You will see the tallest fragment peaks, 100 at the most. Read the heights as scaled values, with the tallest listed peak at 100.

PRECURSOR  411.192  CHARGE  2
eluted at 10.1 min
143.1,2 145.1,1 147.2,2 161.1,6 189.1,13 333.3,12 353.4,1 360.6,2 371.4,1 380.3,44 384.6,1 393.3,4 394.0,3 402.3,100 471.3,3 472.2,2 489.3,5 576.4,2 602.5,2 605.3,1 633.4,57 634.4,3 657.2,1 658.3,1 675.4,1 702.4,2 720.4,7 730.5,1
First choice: TSGNEWK - 0.99
Molecular formula: C35H52N10O13
Matched intensity: 76%
Neutral mass: 820.369 Da
Assigned peaks: [(402.3, "prec-18^2+"), (633.4, "y5"), (189.1, "b2"), (333.3, "y2"), (720.4, "y6"), (161.1, "a2"), (489.3, "b5"), (634.4, "y5 iso1"), (471.3, "b5-18"), (576.4, "y4"), (147.2, "y1"), (702.4, "y6-18"), (675.4, "b6")]

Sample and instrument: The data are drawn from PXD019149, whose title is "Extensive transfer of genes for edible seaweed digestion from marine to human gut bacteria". The sample analysed here came from Bacteroides thetaiotaomicron. Sample conditions: strain: 3731. Digestion of the proteins employed trypsin. Fragment spectra were generated by CID and measured on LTQ Orbitrap Classic. Fragment tolerance: 0.5 m/z.